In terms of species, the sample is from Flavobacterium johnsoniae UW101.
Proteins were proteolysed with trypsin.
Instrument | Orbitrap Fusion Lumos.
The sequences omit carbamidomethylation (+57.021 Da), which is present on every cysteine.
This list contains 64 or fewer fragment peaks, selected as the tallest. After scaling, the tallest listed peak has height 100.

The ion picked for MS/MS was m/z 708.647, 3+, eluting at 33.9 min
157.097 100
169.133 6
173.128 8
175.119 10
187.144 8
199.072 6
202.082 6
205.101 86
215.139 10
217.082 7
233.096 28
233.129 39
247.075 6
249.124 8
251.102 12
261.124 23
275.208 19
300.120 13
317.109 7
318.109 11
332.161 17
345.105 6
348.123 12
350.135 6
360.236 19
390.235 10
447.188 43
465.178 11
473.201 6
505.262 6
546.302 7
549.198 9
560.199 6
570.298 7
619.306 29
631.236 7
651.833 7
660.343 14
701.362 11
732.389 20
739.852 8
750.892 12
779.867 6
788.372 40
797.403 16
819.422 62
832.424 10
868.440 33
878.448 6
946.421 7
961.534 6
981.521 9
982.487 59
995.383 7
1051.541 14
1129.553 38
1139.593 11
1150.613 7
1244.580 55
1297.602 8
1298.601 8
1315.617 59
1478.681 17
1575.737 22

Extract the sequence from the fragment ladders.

Given a precursor m/z of 708.647 and a charge of 3+, the neutral mass equals 2122.919 Da.

y series, read from the C-terminus, beginning at water plus a proton (19.018):
y2 275.208: +256.190 = a gap consistent with K + K
y3 390.235: +115.027 = D
y4 505.262: +115.027 = D
y5 619.306: +114.044 = N
y6 732.389: +113.083 = L/I
y7 819.422: +87.033 = S
y8 982.487: +163.065 = Y
y9 1129.553: +147.066 = F
y10 1244.580: +115.027 = D
y11 1315.617: +71.037 = A
y12 1478.681: +163.064 = Y
y13 1575.737: +97.056 = P
Difference between MH+ and the last y ion: 548.19 = an unread stretch

b fragments, read from the N-terminus, starting with one proton (1.007):
b2 233.096: +232.089 = maybe M + T; order not shown
b3 348.123: +115.027 = D
b5 549.198: +201.075 = maybe N + S; order not shown
b? 995.383: +446.185 = an unread stretch

So far the sequence reads (232.089 Da)D(201.075 Da)PYADFYSLNDD(256.190 Da), with masses in place of the unread parts. Leu and Ile weigh the same, so both are written L.

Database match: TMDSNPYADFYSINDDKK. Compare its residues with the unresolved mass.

- TM: calculated 232.088, observed 232.089
- SN: calculated 201.075, observed 201.075
- KK: calculated 256.190, observed 256.190
Total: 2122.915 Da calculated, 2122.919 Da from the precursor.

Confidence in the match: 99%
Peak annotations: y2 = 275.208, y3 = 390.235, y4 = 505.262, y5 = 619.306, y6 = 732.389, y7 = 819.422, y8 = 982.487, y9 = 1129.553, y10 = 1244.580, y11 = 1315.617, y12 = 1478.681, y12++ = 739.852, y13 = 1575.737, y13++ = 788.372, y16++ = 946.421, b2 = 233.096, b3 = 348.123, b5 = 549.198, b9 = 995.383, y11-H2O = 1297.602, y11-NH3 = 1298.601, a2 = 205.101, int. SN = 202.082, int. PY-CO = 233.129, int. MD = 247.075, int. YS = 251.102, int. PY = 261.124, int. DSN = 317.109, int. PYA = 332.161, int. NDD = 345.105, int. YAD = 350.135, int. PYAD = 447.188, int. NDDK = 473.201